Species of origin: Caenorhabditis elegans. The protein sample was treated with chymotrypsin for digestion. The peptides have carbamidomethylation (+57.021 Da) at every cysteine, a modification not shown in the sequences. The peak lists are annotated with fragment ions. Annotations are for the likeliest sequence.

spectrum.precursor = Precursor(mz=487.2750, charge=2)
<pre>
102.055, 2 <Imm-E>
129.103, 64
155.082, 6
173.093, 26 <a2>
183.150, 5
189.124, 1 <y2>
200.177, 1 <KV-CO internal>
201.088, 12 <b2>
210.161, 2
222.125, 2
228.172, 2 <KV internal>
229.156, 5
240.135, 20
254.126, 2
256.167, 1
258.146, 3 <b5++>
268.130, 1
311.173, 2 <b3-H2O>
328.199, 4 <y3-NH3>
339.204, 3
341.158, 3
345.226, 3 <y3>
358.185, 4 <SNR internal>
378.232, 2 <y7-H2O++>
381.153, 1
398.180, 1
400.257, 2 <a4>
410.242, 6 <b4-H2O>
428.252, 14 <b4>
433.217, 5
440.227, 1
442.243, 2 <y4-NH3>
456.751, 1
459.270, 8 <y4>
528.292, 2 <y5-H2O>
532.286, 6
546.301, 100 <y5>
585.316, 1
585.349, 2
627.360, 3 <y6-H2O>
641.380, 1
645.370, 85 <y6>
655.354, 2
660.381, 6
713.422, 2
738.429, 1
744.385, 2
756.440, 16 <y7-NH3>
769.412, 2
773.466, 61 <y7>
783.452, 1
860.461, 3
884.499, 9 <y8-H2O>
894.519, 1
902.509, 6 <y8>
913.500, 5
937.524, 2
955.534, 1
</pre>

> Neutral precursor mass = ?
972.535 Da, calculated as (m/z − 1.00728) × 2.

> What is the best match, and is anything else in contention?
AEKVSNRGL (prob. 0.99)

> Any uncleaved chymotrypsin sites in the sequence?
None were missed.

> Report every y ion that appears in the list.
y2, y3, y4, y5, y6, y7 and y8.

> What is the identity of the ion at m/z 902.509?
m/z 902.509: y8, the last 8 residues (EKVSNRGL), charge 1+.